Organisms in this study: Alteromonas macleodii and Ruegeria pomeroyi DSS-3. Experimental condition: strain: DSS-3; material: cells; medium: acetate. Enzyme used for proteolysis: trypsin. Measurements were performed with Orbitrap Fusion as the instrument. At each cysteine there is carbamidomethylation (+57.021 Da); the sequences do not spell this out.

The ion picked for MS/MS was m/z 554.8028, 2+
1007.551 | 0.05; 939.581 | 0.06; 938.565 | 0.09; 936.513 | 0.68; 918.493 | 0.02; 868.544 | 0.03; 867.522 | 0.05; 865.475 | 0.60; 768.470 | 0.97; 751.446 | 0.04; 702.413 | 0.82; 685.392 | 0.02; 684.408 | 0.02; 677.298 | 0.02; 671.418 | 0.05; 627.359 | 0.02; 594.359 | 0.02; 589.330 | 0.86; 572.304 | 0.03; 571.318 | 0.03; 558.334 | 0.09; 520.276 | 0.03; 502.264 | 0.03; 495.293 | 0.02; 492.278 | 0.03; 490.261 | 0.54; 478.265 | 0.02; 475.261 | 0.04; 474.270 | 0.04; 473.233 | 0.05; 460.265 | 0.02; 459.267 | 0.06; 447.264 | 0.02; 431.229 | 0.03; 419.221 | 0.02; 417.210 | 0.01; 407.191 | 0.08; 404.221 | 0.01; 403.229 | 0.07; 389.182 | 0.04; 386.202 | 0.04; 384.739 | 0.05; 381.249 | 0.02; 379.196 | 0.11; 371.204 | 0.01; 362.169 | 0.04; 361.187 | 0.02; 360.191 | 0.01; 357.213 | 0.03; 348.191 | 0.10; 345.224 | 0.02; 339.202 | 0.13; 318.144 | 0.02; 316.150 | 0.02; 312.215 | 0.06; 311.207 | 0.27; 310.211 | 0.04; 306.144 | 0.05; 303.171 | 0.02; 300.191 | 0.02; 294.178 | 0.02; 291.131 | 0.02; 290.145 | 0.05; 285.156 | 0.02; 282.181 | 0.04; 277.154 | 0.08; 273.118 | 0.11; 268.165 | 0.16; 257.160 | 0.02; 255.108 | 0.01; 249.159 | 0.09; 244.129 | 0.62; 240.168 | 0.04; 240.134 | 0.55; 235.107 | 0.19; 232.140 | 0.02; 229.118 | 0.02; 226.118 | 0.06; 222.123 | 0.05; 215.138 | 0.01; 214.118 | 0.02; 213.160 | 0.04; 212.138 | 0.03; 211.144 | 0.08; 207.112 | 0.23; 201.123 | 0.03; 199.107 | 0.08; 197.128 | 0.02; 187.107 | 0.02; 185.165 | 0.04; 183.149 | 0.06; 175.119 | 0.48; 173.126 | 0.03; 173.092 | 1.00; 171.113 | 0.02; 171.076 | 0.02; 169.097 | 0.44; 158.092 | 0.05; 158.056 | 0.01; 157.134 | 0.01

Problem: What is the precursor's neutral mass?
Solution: Mass (neutral) 1107.591 Da, computed as (m/z − 1.00728) × 2.

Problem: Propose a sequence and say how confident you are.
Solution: TAAYLVSIDR
Confidence in the match: 99%

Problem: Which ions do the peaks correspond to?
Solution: {"y1 +R": 175.12, "y2 +D": 290.15, "y3 +I": 403.23, "y4 +S": 490.26, "y5 +V": 589.33, "y6 +L": 702.41, "y7 +Y": 865.48, "y8 +A": 936.51, "y9 +A": 1007.55, "b2 +TA": 173.09, "b3 +A": 244.13, "b4 +Y": 407.19, "b5 +L": 520.28, "y1-NH3": 158.09, "y2-NH3": 273.12, "y3-NH3": 386.20, "y4-NH3": 473.23, "y5-H2O": 571.32, "y5-NH3": 572.30, "y6-H2O": 684.41, "y6-NH3": 685.39, "b3-H2O": 226.12, "b4-H2O": 389.18, "b5-H2O": 502.26, "a4": 379.20, "a5": 492.28, "VS-H2O internal": 169.10, "LV-CO internal": 185.17, "VS internal": 187.11, "SI internal": 201.12, "AY-CO internal": 207.11, "LV internal": 213.16, "ID internal": 229.12, "AY internal": 235.11, "YL-CO internal": 249.16, "YL internal": 277.15, "LVS-H2O internal": 282.18, "LVS internal": 300.19, "AAY internal": 306.14, "SID internal": 316.15, "AYL internal": 348.19}